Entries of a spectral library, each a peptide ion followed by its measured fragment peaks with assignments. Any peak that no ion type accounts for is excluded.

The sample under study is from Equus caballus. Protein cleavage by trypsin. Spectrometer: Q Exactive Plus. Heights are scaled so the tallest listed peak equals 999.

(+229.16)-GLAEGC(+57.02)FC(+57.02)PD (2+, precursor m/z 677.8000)
102.055 130 Imm-E
120.081 791 Imm-F
133.043 390 Imm-C(cam)
213.087 61 y2-H2O
230.170 828 whole tag
231.097 999 y2
287.190 83 b1
372.282 70 a2
391.126 74 y3
400.274 154 b2
471.313 226 b3
600.353 244 b4
657.375 189 b5
789.413 227 a6
817.405 282 b6
936.482 121 a7
964.477 131 b7
1096.513 123 a8
1124.508 60 b8
How sure: very high

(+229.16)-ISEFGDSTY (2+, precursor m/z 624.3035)
120.081 999 Imm-F
136.075 624 Imm-Y
182.081 572 y1
230.170 861 whole tag
283.128 178 y2
315.258 217 a1
334.139 179 int. EFG
343.253 365 b1
430.286 256 b2
531.332 181 a3
541.321 88 b3-H2O
559.328 973 b3
678.396 109 a4
706.396 296 b4
763.417 240 b5
878.444 677 b6
947.463 213 b7-H2O
965.476 122 b7
How sure: very high

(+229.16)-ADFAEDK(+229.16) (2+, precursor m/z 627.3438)
102.055 43 Imm-E
120.081 73 Imm-F
230.170 999 whole tag
273.212 75 a1
301.207 97 b1
376.275 334 y1
416.233 224 b2
491.306 55 y2
563.301 55 b3
620.340 41 y3
634.345 50 b4
691.384 41 y4
763.377 50 b5
838.450 87 y5
878.407 98 b6
953.468 39 y6
How sure: very high

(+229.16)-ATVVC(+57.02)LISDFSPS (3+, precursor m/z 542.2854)
120.081 999 Imm-F
133.043 276 Imm-C(cam)
185.092 90 y2-H2O
203.102 447 y2
230.170 383 whole tag
301.205 96 b1
350.131 81 int. SDF
402.254 151 b2
501.324 291 b3
600.390 232 b4
760.416 218 b5
873.497 120 b6
How sure: very high